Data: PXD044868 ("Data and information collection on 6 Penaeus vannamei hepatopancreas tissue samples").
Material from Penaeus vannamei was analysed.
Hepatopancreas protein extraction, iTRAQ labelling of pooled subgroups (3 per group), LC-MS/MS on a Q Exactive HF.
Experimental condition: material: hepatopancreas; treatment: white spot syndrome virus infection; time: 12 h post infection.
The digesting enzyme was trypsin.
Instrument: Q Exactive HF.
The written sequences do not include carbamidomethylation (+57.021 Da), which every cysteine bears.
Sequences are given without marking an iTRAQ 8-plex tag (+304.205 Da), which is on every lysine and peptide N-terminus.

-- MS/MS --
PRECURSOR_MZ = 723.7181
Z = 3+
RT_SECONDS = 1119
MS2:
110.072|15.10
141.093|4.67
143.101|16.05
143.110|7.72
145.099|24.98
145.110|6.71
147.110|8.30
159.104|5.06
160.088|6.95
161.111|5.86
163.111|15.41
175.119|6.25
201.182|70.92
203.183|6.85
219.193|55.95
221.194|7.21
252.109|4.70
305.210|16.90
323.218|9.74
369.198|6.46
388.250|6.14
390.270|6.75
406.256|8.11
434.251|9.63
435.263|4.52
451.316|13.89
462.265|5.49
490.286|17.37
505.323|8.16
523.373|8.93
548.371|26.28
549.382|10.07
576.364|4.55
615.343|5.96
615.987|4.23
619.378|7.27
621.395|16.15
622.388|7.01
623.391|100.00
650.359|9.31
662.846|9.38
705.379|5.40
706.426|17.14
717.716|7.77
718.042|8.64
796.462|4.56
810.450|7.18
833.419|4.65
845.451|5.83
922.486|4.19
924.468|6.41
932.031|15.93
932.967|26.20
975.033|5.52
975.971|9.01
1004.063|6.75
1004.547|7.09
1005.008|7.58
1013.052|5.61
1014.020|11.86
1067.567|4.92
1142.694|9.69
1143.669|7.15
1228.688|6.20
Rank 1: TVAHRPENDCYAK (medium)
Observed mass: 2168.132 Da
Marked peaks:
  548.371 a3+
  305.210 intact tag
  110.072 Imm-H
  451.316 y1+
  662.846 b9++
  718.042 p-NH3+++
  505.323 b2+
  406.256 b1+
  717.716 p-H2O+++
  845.451 y4+
  576.364 b3+
  435.263 b5++